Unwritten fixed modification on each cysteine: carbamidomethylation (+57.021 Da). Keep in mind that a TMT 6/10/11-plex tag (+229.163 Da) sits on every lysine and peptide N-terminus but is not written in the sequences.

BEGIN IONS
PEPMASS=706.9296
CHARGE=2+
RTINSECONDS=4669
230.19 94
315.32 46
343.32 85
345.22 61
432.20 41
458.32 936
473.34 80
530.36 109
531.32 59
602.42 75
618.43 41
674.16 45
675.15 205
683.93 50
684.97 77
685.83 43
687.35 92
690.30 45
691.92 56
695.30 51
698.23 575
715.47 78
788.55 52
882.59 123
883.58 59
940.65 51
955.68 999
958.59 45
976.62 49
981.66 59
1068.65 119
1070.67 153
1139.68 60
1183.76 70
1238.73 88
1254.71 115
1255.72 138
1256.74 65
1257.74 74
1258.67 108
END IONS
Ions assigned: {"473.34": "y2", "530.36": "y3", "955.68": "y8", "1070.67": "y9", "343.32": "b1", "458.32": "b2", "602.42": "b4", "715.47": "b5", "883.58": "b7", "940.65": "b8", "315.32": "a1", "698.23": "p-H2O²⁺"}
Match: IN[+0.9840]GSIPAGPK
Est. probability: 0.99
Mods: deamidation on N2 | Monoisotopic mass: 1411.8441 Da | Mass error: +0.4 ppm | Backbone bonds with an ion: 6 of 9 | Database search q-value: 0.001 | Protein: NAD-dependent protein deacylase sirtuin-6 (SIRT6, Q8N6T7) | Measured neutral mass: 1411.845 Da

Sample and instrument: The material is from Homo sapiens. Sample conditions: run type: fraction series; strain: Jurkat; material: cells; health: T-cell acute lymphoblastic leukemia cell line; time: 4 hours; tmt channels: vehicle (DMSO) x3, ALV1 1 µM, ALV2 1 µM; fraction: 20. Proteins were digested with trypsin. The peptide ions were fragmented by CID; the mass spectrometer was Orbitrap Fusion Lumos. Fragments were measured at unit resolution, so match them within 0.5 m/z.